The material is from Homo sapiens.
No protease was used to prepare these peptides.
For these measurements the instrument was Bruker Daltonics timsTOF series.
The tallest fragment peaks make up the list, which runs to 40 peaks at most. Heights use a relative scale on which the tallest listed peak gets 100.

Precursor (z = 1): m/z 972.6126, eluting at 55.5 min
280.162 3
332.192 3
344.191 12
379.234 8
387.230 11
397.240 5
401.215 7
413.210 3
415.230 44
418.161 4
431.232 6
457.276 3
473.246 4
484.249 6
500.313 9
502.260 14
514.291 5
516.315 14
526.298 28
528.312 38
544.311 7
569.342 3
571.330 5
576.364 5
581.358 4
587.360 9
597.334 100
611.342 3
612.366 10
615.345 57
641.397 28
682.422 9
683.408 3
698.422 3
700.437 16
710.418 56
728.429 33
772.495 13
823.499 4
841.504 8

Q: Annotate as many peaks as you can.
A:
y5	576.364
y7	772.495
b4	397.240
b5	544.311
b6	615.345
b7	728.429
b8	841.504
b4-H2O	379.234
b5-H2O	526.298
b6-H2O	597.334
b7-H2O	710.418
b8-H2O	823.499
a5	516.315
a7	700.437
int(FAI)	332.192
int(PVF)	344.191
int(PVFA)	415.230
int(LPVF)	457.276
int(PVFAI)	528.312
int(PVFAII)	641.397

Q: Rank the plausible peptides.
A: SLPVFAIIL [99%]